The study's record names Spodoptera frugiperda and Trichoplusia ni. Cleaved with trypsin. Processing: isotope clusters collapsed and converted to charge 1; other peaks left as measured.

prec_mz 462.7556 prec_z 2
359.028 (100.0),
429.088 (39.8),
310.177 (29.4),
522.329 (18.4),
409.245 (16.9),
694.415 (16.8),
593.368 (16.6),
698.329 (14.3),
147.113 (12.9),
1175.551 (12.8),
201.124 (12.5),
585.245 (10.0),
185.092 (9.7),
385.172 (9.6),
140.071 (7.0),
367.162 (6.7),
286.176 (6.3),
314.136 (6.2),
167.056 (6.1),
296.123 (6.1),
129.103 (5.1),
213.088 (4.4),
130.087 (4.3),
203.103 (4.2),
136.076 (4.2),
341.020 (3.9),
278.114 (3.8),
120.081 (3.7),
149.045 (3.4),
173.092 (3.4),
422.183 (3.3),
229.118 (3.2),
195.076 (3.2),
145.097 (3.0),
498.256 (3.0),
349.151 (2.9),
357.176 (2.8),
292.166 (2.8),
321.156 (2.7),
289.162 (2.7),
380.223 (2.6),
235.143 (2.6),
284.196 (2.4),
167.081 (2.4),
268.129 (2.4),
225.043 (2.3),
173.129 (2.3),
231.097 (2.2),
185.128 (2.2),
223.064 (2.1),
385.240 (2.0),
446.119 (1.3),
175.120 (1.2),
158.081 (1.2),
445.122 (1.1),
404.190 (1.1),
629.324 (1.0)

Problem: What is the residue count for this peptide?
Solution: Its length is 8 residues.

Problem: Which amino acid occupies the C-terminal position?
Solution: K, that is, lysine.

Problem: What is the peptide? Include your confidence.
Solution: ETTALVYK
Estimated probability: 0.99

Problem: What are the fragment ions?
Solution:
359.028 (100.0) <?>,
429.088 (39.8) <?>,
310.177 (29.4) <y2>,
522.329 (18.4) <y4>,
409.245 (16.9) <y3>,
694.415 (16.8) <y6>,
593.368 (16.6) <y5>,
698.329 (14.3) <?>,
147.113 (12.9) <y1>,
1175.551 (12.8) <?>,
201.124 (12.5) <?>,
585.245 (10.0) <?>,
185.092 (9.7) <?>,
385.172 (9.6) <b4-H2O>,
140.071 (7.0) <?>,
367.162 (6.7) <?>,
286.176 (6.3) <int. TAL>,
314.136 (6.2) <b3-H2O>,
167.056 (6.1) <?>,
296.123 (6.1) <?>,
129.103 (5.1) <y1-H2O>,
213.088 (4.4) <b2-H2O>,
130.087 (4.3) <y1-NH3>,
203.103 (4.2) <a2>,
136.076 (4.2) <Y immonium>,
341.020 (3.9) <?>,
278.114 (3.8) <?>,
120.081 (3.7) <?>,
149.045 (3.4) <?>,
173.092 (3.4) <?>,
422.183 (3.3) <?>,
229.118 (3.2) <?>,
195.076 (3.2) <?>,
145.097 (3.0) <?>,
498.256 (3.0) <b5-H2O>,
349.151 (2.9) <?>,
357.176 (2.8) <?>,
292.166 (2.8) <y2-H2O>,
321.156 (2.7) <?>,
289.162 (2.7) <?>,
380.223 (2.6) <?>,
235.143 (2.6) <?>,
284.196 (2.4) <int. ALV>,
167.081 (2.4) <?>,
268.129 (2.4) <?>,
225.043 (2.3) <?>,
173.129 (2.3) <?>,
231.097 (2.2) <b2>,
185.128 (2.2) <?>,
223.064 (2.1) <?>,
385.240 (2.0) <?>,
446.119 (1.3) <?>,
175.120 (1.2) <?>,
158.081 (1.2) <?>,
445.122 (1.1) <?>,
404.190 (1.1) <?>,
629.324 (1.0) <?>

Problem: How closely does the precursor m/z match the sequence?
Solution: The calculated m/z comes out at 462.7555, for an error of +0.3 ppm.

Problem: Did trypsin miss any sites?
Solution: Missed cleavages: none.

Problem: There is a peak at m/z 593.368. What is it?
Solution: Peak m/z 593.368 -> y5: the last 5 residues (ALVYK), charge 1+.

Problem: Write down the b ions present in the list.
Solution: b2.